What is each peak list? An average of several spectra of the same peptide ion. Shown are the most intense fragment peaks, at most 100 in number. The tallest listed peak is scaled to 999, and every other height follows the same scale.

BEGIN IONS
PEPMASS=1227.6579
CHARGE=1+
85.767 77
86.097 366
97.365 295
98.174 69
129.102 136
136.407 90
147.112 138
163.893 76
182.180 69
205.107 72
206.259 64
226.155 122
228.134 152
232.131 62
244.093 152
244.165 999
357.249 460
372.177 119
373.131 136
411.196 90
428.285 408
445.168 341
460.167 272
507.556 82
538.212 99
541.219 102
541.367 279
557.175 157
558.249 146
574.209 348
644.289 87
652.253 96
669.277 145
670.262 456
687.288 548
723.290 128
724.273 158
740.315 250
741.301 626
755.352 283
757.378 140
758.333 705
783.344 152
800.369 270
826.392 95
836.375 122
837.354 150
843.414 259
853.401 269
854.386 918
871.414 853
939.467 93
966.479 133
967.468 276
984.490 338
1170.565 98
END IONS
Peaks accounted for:
- y1, 147.112
- y2, 244.165
- y3, 357.249
- y4, 428.285
- y5, 541.367
- b2, 228.134
- b5, 558.249
- b6, 687.288
- b7, 800.369
- b8, 871.414
- b9, 984.490
- y1-18, 129.102
- y2-18, 226.155
- b5-17, 541.219
- b6-18, 669.277
- b6-17, 670.262
- b7-17, 783.344
- b8-18, 853.401
- b8-17, 854.386
- b9-18, 966.479
- b9-17, 967.468
- a8, 843.414
- int(NE), 244.093
- int(EEL), 372.177
- int(NEE), 373.131
- int(NSNE), 445.168
- int(SNEE), 460.167
- imm L/I, 86.097
Putative IDs:
- INSNEELALPK (confidence 0.99)
Formula: C53H90N14O19
Cleavages seen: 7 of 10
Protein match: S-ribosylhomocysteine lyase (luxS, P45578)
Residues the ladder does not order: I1-N2, S3-E5

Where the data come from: The sample is from Escherichia coli. The technique used to fragment the peptides was HCD.